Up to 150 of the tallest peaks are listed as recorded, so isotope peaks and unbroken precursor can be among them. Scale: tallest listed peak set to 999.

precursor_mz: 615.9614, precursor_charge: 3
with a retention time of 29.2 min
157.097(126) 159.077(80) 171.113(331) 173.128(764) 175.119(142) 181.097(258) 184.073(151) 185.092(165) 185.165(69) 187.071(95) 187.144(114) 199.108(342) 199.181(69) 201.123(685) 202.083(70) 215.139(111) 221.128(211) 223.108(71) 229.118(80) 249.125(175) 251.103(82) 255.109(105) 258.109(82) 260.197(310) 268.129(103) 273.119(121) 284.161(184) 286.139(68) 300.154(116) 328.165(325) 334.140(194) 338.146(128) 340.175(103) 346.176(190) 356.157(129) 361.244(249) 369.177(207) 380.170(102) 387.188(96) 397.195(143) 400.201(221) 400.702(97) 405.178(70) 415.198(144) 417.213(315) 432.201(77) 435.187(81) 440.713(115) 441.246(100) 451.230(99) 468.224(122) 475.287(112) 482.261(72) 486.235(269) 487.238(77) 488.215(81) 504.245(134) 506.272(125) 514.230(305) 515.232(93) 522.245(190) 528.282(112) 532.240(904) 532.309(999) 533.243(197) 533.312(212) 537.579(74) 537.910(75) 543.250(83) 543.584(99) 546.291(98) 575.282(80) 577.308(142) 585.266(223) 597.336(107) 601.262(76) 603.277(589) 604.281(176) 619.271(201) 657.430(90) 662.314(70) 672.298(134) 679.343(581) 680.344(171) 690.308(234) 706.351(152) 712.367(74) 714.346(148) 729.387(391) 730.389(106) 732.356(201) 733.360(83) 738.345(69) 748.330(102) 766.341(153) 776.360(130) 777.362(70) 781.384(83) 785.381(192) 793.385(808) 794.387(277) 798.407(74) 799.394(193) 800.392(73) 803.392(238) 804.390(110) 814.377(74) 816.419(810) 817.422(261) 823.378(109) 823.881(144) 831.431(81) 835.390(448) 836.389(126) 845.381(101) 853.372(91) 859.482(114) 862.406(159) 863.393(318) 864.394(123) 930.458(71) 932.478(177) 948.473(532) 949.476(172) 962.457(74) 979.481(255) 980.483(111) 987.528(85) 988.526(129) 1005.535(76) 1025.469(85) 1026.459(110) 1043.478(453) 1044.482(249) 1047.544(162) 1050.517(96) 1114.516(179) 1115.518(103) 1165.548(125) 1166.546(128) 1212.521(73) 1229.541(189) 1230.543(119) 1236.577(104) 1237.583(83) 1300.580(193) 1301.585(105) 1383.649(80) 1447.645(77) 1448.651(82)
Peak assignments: y2+ +LK (260.197), y3+ +T (361.244), y4+ +N (475.287), y5+ +G (532.309), y6+ +M[Oxidation] (679.343), y6++ (340.175), y7+ +N (793.385), y7++ (397.195), y8++ +S (440.713), y9+ +Y (1043.478), y9++ (522.245), y10+ +A (1114.516), y11+ +D (1229.541), y12+ +A (1300.580), y13+ +F (1447.645), y15++ +PT (823.378), b2+ +IS (201.123), b5+ +PTF (546.291), b7+ +AD (732.356), b8+ +A (803.392), y6-NH3+ (662.314), y7-CH4SO+ (729.387), y7-NH3+ (776.360), y8-CH4SO+ (816.419), y8-H2O+ (862.406), y8-NH3+ (863.393), y8-NH3++ (432.201), y9-CH4SO+ (979.481), y9-H2O+ (1025.469), y9-NH3+ (1026.459), y10-CH4SO+ (1050.517), y11-CH4SO+ (1165.548), y11-NH3+ (1212.521), y12-CH4SO+ (1236.577), y13-CH4SO+ (1383.649), y14-NH3++ (766.341), y15-H2O++ (814.377), b5-H2O+ (528.282), b7-H2O+ (714.346), b8-H2O+ (785.381), a2+ (173.128), internal GNT-H2O (255.109), internal ADA (258.109), internal SPT-H2O (268.129), internal GNT (273.119), internal SPT (286.139), internal PTF-H2O (328.165), internal FAD (334.140), internal PTF (346.176), internal FADA (405.178), internal PTFA (417.213), internal TFAD (435.187), internal PTFAD (532.240), internal PTFADA (603.277), internal PTFAD isotope (533.243), y5+ isotope (533.312), internal PTFADA isotope (604.281), y6+ isotope (680.344), y7-CH4SO+ isotope (730.389), b7+ isotope (733.360), y7-NH3+ isotope (777.362), y7+ isotope (794.387), b8+ isotope (804.390), y8-CH4SO+ isotope (817.422), y15++ isotope (823.881), y8-NH3+ isotope (864.394), y9-CH4SO+ isotope (980.483), y9+ isotope (1044.482), y10+ isotope (1115.518), y11-CH4SO+ isotope (1166.546), y11+ isotope (1230.543), y12-CH4SO+ isotope (1237.583), y12+ isotope (1301.585), y13+ isotope (1448.651)
Likeliest peptide: ISPTFADAYSNM[Oxidation]GNTLK
Conf.: 99%
Precursor error: +0.5 ppm; Intensity explained: 61%; Bonds covered: 13 of 16; Species: Homo sapiens; Precursor neutral mass: 1844.862 Da

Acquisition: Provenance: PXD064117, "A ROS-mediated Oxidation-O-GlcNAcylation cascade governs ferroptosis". The origin of the sample is Homo sapiens. Experimental condition: material: gel band of OGT protein; extract: SDS-PAGE in-gel trypsin digest. The peptides come from proteins digested with trypsin. MS2 spectra: HCD, acquired on Orbitrap Fusion Lumos.